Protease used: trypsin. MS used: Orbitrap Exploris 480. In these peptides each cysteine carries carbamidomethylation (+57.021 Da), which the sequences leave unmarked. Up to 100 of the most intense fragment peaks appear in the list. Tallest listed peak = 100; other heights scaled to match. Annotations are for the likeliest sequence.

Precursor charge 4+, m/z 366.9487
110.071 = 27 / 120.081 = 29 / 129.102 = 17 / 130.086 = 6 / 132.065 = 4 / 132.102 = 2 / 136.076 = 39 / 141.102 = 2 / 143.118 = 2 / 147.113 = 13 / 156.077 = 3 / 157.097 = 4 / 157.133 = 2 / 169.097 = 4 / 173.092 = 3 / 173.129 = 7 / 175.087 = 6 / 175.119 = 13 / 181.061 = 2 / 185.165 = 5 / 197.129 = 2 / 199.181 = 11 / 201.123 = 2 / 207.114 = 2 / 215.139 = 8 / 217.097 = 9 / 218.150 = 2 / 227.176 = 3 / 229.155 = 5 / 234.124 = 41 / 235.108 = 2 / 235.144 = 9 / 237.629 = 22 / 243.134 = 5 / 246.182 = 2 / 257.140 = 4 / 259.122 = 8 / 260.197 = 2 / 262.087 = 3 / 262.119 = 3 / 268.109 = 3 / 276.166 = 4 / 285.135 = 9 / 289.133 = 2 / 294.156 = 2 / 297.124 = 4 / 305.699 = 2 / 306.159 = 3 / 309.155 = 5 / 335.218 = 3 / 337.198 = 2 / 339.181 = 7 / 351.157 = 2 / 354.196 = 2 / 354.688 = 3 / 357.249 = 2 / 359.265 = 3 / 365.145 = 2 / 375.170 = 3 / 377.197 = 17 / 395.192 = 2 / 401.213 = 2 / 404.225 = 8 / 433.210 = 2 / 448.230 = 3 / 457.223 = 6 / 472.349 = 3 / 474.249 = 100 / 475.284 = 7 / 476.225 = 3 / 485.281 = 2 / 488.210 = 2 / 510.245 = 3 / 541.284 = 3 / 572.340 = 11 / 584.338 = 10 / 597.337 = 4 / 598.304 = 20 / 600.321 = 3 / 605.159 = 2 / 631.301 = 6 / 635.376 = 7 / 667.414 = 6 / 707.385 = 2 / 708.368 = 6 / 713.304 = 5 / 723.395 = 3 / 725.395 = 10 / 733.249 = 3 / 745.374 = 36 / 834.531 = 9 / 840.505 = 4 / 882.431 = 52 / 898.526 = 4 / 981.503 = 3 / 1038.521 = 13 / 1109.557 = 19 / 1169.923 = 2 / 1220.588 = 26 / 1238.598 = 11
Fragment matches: y1 +R 175.119 | y2 +T 276.166 | y3 +Q 404.225 | y4 +H 541.284 | y5 +G 598.304 | y6 +F 745.374 | y7 +H 882.431 | y8 +V 981.503 | y9 +G 1038.521 | y10 +A 1109.557 | y11 +E 1238.598 | b2 +LL 227.176 | y7-NH3^2+ 433.210 | y11-H2O 1220.588 | a2 199.181 | int GVH 294.156 | immonium H 110.071 | immonium F 120.081
Best candidate: LLEAGVHFGHQTR
Estimated probability: 0.99
Modified residues: none
Explained intensity: 33%
Bond coverage: 11 of 12
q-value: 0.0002
Termini: one end was not made by the enzyme
Residues whose order the peaks leave open: none